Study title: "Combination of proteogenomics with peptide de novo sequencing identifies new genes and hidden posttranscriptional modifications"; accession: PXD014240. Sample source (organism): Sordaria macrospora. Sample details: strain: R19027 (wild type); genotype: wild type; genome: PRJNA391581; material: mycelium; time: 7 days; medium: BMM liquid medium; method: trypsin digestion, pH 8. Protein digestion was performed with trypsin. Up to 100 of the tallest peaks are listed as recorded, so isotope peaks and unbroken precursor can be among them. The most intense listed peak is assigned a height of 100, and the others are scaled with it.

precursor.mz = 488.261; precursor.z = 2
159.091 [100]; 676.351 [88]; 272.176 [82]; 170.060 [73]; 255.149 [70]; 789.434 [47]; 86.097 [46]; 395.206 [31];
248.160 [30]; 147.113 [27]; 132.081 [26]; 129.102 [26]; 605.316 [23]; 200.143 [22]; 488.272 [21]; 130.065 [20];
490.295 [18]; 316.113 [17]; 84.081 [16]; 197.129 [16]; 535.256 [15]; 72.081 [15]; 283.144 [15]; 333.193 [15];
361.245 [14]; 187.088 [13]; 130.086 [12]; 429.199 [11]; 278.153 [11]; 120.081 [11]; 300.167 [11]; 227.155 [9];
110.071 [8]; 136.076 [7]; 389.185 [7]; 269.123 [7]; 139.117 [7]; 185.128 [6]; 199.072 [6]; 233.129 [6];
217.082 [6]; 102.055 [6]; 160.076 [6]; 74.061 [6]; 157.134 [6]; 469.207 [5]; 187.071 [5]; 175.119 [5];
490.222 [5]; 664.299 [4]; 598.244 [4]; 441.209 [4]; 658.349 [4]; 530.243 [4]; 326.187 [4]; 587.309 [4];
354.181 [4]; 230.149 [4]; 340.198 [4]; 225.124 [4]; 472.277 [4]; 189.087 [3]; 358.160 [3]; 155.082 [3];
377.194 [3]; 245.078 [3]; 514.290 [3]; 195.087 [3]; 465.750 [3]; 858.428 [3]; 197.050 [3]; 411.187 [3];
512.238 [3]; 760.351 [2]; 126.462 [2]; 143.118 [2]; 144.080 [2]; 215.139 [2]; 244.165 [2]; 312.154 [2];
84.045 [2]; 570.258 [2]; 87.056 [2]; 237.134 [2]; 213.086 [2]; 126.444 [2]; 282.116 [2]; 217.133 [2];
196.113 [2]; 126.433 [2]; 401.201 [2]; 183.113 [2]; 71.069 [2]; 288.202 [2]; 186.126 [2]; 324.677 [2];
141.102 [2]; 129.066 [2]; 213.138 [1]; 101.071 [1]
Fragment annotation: 147.113 y1 +K, 248.160 y2 +T, 361.245 y3 +L, 605.316 y5 +DE, 676.351 y6 +A, 789.434 y7 +L, 300.167 b2 +WL, 129.102 y1-18, 130.086 y1-17, 230.149 y2-18, 472.277 y4-18, 237.134 y4-17^2, 587.309 y5-18, 272.176 a2, 157.134 int. LA-28, 185.128 int. LA, 187.071 int. AD, 197.129 int. LT-18, 215.139 int. LT, 217.082 int. DE-28, 245.078 int. DE, 316.113 int. ADE, 358.160 int. DEL, 429.199 int. LADE, 74.061 imm. T, 84.045 imm. E-18, 84.081 imm. K-17, 86.097 imm. L/I, 102.055 imm. E, 159.091 imm. W
Candidate: WLADELTK (prob. 0.99)
Formula: C45H70N10O14 | Calculated monoisotopic mass: 974.5073 Da | Share of listed intensity explained: 53% | Bond coverage: 6 of 7 | Protein: Peptidase M20 dimerisation domain-containing protein (SMACR_06937, A0A8S8ZS56) | Protein's organism: Sordaria macrospora | Neutral mass: 974.507 Da | Cleavage: one end was not made by the enzyme | Stretches of unproven order: D4-E5